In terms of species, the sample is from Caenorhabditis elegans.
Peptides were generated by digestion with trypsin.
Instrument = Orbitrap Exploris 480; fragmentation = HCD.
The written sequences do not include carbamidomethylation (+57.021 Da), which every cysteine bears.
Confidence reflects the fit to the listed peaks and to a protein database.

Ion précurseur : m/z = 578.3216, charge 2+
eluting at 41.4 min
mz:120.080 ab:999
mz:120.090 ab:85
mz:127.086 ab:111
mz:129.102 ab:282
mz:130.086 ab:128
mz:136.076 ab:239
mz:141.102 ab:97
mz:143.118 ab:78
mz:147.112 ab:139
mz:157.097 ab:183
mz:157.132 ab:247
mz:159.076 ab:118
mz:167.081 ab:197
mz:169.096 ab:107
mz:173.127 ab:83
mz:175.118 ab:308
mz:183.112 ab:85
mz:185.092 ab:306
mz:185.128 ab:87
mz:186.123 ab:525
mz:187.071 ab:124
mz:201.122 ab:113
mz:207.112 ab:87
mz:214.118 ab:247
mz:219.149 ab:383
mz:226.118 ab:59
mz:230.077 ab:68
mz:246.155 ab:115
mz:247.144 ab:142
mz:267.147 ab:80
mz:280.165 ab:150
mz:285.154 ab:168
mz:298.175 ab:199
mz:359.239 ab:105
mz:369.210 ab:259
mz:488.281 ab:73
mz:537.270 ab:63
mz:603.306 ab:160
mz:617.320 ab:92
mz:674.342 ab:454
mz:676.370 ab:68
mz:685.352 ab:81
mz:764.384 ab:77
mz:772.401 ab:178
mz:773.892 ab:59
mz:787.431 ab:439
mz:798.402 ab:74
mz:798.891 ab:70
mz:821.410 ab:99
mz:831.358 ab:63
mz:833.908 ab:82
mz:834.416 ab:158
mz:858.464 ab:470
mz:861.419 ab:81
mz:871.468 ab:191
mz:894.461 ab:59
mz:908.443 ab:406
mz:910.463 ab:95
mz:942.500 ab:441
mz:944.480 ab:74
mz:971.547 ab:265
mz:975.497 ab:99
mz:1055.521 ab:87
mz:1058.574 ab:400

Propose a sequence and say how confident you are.
PSLAIAEDIAR - 99%

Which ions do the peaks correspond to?
y1 175.118 | y2 246.155 | y3 359.239 | y5 603.306 | y6 674.342 | y7 787.431 | y8 858.464 | y9 971.547 | y10 1058.574 | b2 185.092 | b3 298.175 | b4 369.210 | b2-H2O 167.081 | b3-H2O 280.165 | a2 157.097

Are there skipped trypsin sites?
Count: 0.

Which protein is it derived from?
Vitellogenin-6 (vit-6, P18948), residues 456 to 466.

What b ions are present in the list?
b2, b3 and b4.

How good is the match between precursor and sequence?
m/z calculated: 578.3220. Resulting error: -0.8 ppm.